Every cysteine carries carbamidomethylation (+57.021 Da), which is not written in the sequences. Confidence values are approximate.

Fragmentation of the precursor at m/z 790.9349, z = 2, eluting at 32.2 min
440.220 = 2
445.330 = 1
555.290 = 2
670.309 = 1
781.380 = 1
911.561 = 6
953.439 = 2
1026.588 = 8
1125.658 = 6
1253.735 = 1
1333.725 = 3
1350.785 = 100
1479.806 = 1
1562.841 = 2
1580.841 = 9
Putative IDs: {"TEPQVDPEQLILAK": "90%"}
Share of listed intensity explained: 17% | Backbone bonds with an ion: 4 of 13 | Observed mass: 1579.855 Da | Residues whose order the peaks leave open: E2-Q4, P7-K14
Peak annotations: {"911.561": "y8", "1026.588": "y9", "1125.658": "y10", "1479.806": "y13", "670.309": "b6", "440.220": "int PQVD"}

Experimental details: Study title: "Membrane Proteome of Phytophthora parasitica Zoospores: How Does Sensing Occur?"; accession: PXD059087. Organism of origin: Phytophthora nicotianae. Experimental condition: material: zoospore flagella membrane fraction; time: zoospore stage; medium: V8 liquid medium, then 2% water agar for 7 days, zoospores released in water; extract: membrane-enriched (Mem-PER), SDS-PAGE gel band in-gel tryptic digest. Protease for the digest: trypsin. Tandem mass spectra were obtained on timsTOF Pro.